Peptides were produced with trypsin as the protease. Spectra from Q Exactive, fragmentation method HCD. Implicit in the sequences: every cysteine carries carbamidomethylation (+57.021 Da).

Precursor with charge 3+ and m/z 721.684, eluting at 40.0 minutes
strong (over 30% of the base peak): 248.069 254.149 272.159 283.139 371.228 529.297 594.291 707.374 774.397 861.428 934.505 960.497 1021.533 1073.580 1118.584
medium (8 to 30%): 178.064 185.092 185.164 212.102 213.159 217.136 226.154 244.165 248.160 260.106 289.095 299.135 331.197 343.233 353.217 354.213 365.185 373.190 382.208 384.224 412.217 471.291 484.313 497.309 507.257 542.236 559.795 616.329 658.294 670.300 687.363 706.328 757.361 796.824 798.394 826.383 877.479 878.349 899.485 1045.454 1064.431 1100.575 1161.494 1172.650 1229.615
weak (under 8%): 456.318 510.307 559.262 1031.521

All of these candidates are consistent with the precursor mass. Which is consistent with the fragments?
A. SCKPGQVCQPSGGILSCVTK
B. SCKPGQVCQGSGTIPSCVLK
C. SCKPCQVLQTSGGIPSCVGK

Choice A (SCKPGQVCQPSGGILSCVTK).

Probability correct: 0.99
Explained peaks: 1118.584 y11, 371.228 internal GILS, 707.374 y6, 1021.533 y10, 283.139 internal PGQ, 934.505 y9, 594.291 y5, 248.069 b2, 757.361 b7, 382.208 internal PGQV, 670.300 internal PGQVCQ, 559.795 y11^2, 1045.454 b9, 507.257 y4, 877.479 y8, 658.294 b6, 248.160 y2, 1229.615 y12-17, 542.236 internal PGQVC, 412.217 internal PSGGI, 1100.575 y11-18, 299.135 internal PSGG